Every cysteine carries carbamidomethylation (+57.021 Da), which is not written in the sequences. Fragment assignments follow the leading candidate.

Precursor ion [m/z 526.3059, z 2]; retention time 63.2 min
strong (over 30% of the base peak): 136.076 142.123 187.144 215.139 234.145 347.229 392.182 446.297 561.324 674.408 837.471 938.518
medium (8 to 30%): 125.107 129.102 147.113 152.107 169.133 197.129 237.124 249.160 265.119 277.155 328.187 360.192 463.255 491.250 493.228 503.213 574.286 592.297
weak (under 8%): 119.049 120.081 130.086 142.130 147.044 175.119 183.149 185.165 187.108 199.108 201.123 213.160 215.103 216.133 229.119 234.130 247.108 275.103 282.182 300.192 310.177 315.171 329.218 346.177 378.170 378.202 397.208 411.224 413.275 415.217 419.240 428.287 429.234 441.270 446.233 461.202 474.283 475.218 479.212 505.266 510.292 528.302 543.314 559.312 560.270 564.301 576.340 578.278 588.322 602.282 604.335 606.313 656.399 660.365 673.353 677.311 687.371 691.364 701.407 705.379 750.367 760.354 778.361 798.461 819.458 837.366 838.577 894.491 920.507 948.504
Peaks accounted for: {"y1": 147.11, "y2": 234.15, "y3": 347.23, "y4": 446.30, "y5": 561.32, "y6": 674.41, "y7": 837.47, "y7^2+": 419.24, "y8": 938.52, "b2": 215.14, "b3": 378.20, "b5": 606.31, "b6": 705.38, "y1-H2O": 129.10, "y1-NH3": 130.09, "y2-H2O": 216.13, "y3-H2O": 329.22, "y4-H2O": 428.29, "y5-H2O": 543.31, "y6-H2O": 656.40, "y7-H2O": 819.46, "y8-H2O": 920.51, "b2-H2O": 197.13, "b3-H2O": 360.19, "b6-H2O": 687.37, "a2": 187.14, "internal VL-CO": 185.17, "internal DV-CO": 187.11, "internal LS": 201.12, "internal VL": 213.16, "internal DV": 215.10, "internal LD": 229.12, "internal TY-CO": 237.12, "internal TY-H2O": 247.11, "internal YL-CO": 249.16, "internal TY": 265.12, "internal YL": 277.16, "internal VLS-H2O": 282.18, "internal VLS": 300.19, "internal LDV": 328.19, "internal YLD": 392.18, "internal DVLS": 415.22, "internal LDVL": 441.27, "internal YLDV": 491.25, "internal TYLD": 493.23, "immonium Y": 136.08}
Best match: LTYLDVLSK
Confidence: 99%
Modifications: none
Formula: C49H82N10O15
Error: +1.1 ppm
Explained intensity: 79%
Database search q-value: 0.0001
Protein's organism: Dehalobacter restrictus
Observed mass: 1050.597 Da
Order taken from the database: none

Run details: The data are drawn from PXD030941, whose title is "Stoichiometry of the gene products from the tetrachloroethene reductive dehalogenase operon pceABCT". The sample was prepared from Dehalobacter restrictus. Digested with trypsin. Acquired on Orbitrap Exploris 480 with HCD.